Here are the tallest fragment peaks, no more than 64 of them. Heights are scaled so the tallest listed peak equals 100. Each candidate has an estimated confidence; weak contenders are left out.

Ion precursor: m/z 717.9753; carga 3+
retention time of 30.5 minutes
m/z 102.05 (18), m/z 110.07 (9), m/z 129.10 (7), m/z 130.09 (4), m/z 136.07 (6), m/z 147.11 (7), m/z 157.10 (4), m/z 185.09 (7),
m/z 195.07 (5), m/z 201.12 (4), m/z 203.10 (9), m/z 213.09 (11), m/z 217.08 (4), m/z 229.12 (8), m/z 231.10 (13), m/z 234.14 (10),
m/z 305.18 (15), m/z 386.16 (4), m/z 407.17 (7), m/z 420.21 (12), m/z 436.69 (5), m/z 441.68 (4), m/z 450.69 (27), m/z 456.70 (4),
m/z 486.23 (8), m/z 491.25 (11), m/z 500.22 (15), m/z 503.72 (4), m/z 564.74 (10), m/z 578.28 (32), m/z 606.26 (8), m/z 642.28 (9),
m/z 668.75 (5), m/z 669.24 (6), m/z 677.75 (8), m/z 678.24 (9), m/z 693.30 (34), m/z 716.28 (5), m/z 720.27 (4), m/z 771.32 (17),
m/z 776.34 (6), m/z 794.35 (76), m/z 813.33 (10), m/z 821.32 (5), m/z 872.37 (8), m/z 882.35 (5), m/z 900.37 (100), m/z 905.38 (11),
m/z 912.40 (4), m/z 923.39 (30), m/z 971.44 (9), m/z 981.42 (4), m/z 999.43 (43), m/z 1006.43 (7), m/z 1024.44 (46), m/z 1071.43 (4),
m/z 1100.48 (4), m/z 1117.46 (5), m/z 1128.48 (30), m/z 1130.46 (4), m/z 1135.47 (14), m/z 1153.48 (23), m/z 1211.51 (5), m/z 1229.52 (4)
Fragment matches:
* 102.05 = imm. E
* 129.10 = y1-H2O
* 130.09 = y1-NH3
* 147.11 = y1
* 157.10 = a2
* 185.09 = b2
* 201.12 = internal-EV-CO
* 203.10 = internal-ET-CO
* 213.09 = internal-ET-H2O
* 217.08 = internal-TD
* 229.12 = internal-EV
* 231.10 = internal-ET
* 234.14 = y2
* 305.18 = y3
* 386.16 = b7²⁺
* 420.21 = y4
* 441.68 = b8-H2O²⁺
* 450.69 = b8²⁺
* 491.25 = y5
* 500.22 = b9²⁺
* 503.72 = y10-H2O²⁺
* 564.74 = b10²⁺
* 578.28 = y6
* 606.26 = b11-H2O²⁺
* 642.28 = b6
* 693.30 = y7
* 771.32 = b7
* 776.34 = y8-H2O
* 794.35 = y8
* 813.33 = y15²⁺
* 872.37 = a8
* 882.35 = b8-H2O
* 900.37 = b8
* 905.38 = y9-H2O
* 923.39 = y9
* 971.44 = a9
* 981.42 = b9-H2O
* 999.43 = b9
* 1006.43 = y10-H2O
* 1024.44 = y10
* 1100.48 = a10
* 1128.48 = b10
* 1135.47 = y11-H2O
* 1153.48 = y11
* 1211.51 = b11-H2O
* 1229.52 = b11
Top candidate: SPGREDEEVETETDSADASK
Confidence: firm
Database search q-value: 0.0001
Protein: PTS system, N-acetylglucosamine-specific IIABC component (VC_0995, Q9KTA8)
Protein positions: 416-435

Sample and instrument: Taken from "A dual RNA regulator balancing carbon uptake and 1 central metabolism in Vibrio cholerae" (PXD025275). The sample was obtained from Vibrio cholerae O1 biovar El Tor str. N16961. Protease used: trypsin. Fragment spectra were generated by HCD and measured on Q Exactive Plus.